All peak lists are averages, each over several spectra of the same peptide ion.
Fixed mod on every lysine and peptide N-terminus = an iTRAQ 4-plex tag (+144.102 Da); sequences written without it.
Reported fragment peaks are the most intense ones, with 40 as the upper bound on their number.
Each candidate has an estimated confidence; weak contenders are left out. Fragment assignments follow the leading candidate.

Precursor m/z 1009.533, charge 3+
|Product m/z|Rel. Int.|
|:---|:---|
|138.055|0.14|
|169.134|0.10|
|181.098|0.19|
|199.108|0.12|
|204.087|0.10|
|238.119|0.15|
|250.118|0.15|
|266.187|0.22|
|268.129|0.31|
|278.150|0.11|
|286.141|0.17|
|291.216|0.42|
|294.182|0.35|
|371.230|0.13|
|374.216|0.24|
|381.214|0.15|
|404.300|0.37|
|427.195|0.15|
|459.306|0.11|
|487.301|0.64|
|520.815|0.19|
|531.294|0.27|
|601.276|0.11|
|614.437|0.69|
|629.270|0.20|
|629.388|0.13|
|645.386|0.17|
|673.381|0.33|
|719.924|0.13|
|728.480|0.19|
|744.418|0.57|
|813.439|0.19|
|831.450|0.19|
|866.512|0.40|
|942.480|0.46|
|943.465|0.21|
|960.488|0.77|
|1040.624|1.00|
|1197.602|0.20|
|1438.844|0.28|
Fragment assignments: y1+ at 291.216, y2+ at 404.300, y4+ at 614.437, y5+ at 728.480, y8+ at 1040.624, y8++ at 520.815, y12+ at 1438.844, y12++ at 719.924, y15++ at 866.512, b2+ at 374.216, b3+ at 487.301, b4+ at 673.381, b5+ at 744.418, b6+ at 831.450, b7+ at 960.488, b6-H2O+ at 813.439, b7-H2O+ at 942.480, b7-NH3+ at 943.465, b10-H3PO4+ at 1197.602, a3+ at 459.306, a4+ at 645.386, internal PT-H2O at 181.098, internal PT at 199.108, internal PTS-H2O at 268.129, internal PTS at 286.141, internal PPV at 294.182, internal PSQN at 427.195, internal PGT(+79.97)PPV at 629.270
Best candidate: TQLWASEPGT(+79.97)PPVPTSLPSQNPILK, 99%
Modified residues: phosphorylation on T10
Formula: C129[13C]6H217N32[15N]2O42P
Bonds covered: 13 of 24
Order not fixed by the main ion series: T1-Q2, P8-T10, P11-V13, P14-L17, P18-Q20, P22-I23

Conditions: The analysed material came from Mus musculus. The fragmentation method was HCD.